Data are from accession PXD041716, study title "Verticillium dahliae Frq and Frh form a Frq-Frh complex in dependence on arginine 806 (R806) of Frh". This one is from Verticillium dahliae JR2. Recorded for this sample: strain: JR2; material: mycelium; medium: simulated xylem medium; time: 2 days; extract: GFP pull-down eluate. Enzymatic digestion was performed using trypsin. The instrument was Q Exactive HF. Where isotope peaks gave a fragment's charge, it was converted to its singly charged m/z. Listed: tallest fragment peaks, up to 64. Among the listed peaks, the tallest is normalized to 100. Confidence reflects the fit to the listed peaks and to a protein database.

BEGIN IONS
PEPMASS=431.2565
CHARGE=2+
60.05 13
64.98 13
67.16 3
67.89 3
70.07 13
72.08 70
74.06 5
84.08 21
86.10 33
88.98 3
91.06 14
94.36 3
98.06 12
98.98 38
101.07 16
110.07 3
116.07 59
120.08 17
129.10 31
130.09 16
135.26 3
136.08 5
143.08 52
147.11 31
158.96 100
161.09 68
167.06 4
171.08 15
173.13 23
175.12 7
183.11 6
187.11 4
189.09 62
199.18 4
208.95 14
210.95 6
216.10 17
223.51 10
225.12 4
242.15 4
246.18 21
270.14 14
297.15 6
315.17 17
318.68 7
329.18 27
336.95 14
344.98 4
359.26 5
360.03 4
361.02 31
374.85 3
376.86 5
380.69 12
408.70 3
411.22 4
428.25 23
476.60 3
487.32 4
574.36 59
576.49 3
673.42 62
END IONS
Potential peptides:
1) STVSQLVK (0.99)
Chemical formula: C37H68N10O13
Theoretical neutral mass: 860.4967 Da
Precursor mass error: +2.0 ppm
Matched intensity: 56%
Protein match: ATP synthase subunit alpha (BJF96_g10129, A0A2J8E1K6)
Organism: Verticillium dahliae
Order not shown by the fragments: S1-T2
Fragment annotation: 72.08 (immonium V); 161.09 (a2); 189.09 (b2); 673.42 (y6); 574.36 (y5); 86.10 (immonium L/I); 129.10 (y1-H2O); 147.11 (y1); 329.18 (internal SQL); 428.25 (internal VSQL); 246.18 (y2); 84.08 (immonium K-NH3); 216.10 (internal SQ); 315.17 (internal VSQ); 130.09 (y1-NH3); 101.07 (immonium Q); 171.08 (b2-H2O); 270.14 (b3-H2O); 60.05 (a1); 297.15 (internal VSQ-H2O); 359.26 (y3); 74.06 (immonium T); 487.32 (y4); 187.11 (internal VS); 242.15 (internal QL)